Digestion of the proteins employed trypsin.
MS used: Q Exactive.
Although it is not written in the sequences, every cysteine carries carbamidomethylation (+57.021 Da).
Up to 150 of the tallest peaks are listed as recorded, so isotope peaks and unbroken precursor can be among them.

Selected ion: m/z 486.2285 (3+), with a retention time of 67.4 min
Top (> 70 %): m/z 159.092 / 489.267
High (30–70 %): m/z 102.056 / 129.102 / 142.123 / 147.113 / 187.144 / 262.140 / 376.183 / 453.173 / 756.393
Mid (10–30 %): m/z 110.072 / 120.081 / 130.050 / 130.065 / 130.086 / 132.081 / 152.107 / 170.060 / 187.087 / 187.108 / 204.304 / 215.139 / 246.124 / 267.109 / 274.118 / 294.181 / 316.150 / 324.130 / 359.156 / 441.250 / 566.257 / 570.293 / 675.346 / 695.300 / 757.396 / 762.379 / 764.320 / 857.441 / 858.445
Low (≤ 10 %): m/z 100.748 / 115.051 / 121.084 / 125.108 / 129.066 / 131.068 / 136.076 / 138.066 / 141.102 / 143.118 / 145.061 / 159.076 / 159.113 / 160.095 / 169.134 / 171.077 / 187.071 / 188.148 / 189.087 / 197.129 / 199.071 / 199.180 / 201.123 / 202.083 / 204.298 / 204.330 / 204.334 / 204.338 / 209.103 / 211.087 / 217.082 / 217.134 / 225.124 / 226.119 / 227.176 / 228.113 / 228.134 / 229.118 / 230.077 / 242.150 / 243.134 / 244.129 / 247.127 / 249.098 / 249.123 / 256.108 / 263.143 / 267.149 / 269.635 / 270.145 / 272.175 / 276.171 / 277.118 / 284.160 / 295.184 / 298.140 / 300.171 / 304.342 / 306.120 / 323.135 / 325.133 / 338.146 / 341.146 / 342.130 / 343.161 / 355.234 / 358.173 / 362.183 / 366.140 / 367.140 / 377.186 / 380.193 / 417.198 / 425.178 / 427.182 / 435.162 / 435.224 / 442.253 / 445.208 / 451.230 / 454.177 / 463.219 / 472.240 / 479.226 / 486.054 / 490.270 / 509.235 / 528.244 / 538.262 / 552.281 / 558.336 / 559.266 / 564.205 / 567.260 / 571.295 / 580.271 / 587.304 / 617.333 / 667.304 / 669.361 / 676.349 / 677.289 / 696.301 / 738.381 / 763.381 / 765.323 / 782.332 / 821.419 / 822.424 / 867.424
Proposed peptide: DAHELESWINDK
Certainty: firm
Lower-ranked matches: n/a
Mods: none
Chemical formula: C63H93N17O23
Precursor mass error: +0.4 ppm
Precursor neutral mass: 1455.664 Da
Annotation:
m/z 147.11: y1 +K
m/z 262.14: y2 +D
m/z 376.18: y3 +N
m/z 489.27: y4 +I
m/z 675.35: y5 +W
m/z 762.38: y6 +S
m/z 187.07: b2 +DA
m/z 324.13: b3 +H
m/z 453.17: b4 +E
m/z 566.26: b5 +L
m/z 695.30: b6 +E
m/z 782.33: b7 +S
m/z 129.10: y1-H2O
m/z 130.09: y1-NH3
m/z 244.13: y2-H2O
m/z 358.17: y3-H2O
m/z 359.16: y3-NH3
m/z 472.24: y4-NH3
m/z 306.12: b3-H2O
m/z 435.16: b4-H2O
m/z 677.29: b6-H2O
m/z 764.32: b7-H2O
m/z 159.08: a2
m/z 425.18: a4
m/z 538.26: a5
m/z 667.30: a6
m/z 189.09: internal ES-CO
m/z 199.07: internal ES-H2O
m/z 202.08: internal ND-CO
m/z 209.10: internal AH
m/z 217.08: internal ES
m/z 225.12: internal EL-H2O
m/z 228.13: internal IN
m/z 230.08: internal ND
m/z 243.13: internal EL
m/z 246.12: internal SW-CO
m/z 249.10: internal HE-H2O
m/z 256.11: internal SW-H2O
m/z 267.11: internal HE
m/z 272.18: internal WI-CO
m/z 274.12: internal SW
m/z 300.17: internal WI
m/z 338.15: internal AHE
m/z 343.16: internal IND
m/z 362.18: internal HEL-H2O
m/z 380.19: internal HEL
m/z 451.23: internal AHEL
m/z 509.24: internal HELE
m/z 102.06: imm E
m/z 110.07: imm H
m/z 159.09: imm W
m/z 160.10: imm W M+1
m/z 247.13: internal SW-CO M+1
m/z 263.14: y2 M+1
m/z 325.13: b3 M+1
m/z 377.19: y3 M+1
m/z 454.18: b4 M+1
m/z 490.27: y4 M+1
m/z 567.26: b5 M+1
m/z 676.35: y5 M+1
m/z 696.30: b6 M+1
m/z 763.38: y6 M+1
m/z 765.32: b7-H2O M+1
Probable second peptide in the scan: LTSVEFFK (2+), giving b2 215.14, y2 294.18, y3 441.25, y4 570.29, y5 669.36, y6 756.39, y7 857.44